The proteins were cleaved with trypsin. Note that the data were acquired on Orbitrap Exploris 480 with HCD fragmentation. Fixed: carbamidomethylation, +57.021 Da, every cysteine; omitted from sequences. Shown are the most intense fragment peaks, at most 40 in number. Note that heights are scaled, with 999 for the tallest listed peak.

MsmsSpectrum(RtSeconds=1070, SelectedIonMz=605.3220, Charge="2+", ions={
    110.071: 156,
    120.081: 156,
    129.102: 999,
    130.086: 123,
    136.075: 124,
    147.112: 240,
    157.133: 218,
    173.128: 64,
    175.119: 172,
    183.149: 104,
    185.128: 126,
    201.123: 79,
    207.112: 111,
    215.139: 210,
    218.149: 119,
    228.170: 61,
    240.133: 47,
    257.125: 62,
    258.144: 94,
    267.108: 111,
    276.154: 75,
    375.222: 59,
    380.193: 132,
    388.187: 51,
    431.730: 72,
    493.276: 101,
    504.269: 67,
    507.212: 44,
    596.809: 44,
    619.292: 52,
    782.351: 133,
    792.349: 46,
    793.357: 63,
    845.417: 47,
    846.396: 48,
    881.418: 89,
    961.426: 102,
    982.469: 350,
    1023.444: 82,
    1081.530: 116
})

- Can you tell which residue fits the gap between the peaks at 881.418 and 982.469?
  Peak-to-peak difference 101.051; matches threonine (T), residue mass 101.048.

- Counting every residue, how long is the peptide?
  It has 10 residues.

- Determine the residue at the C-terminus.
  That is lysine (K).

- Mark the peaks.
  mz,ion
147.112,y(1) +K
276.154,y(2) +E
375.222,y(3) +V
504.269,y(4) +E
619.292,y(5) +D
782.351,y(6) +Y
881.418,y(7) +V
982.469,y(8) +T
1081.530,y(9) +V
228.170,b(2) +KV
129.102,y(1)-18
130.086,y(1)-17
258.144,y(2)-18
596.809,parent-17^2
136.075,immonium Y

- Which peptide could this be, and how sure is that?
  {"KVTVYDEVEK": 0.99}

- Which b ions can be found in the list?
  b2.

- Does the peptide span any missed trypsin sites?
  Missed after K1; count 1.

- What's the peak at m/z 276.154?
  The annotation at m/z 276.154 is y(2), which stands for the last 2 residues (EK), charge 1+.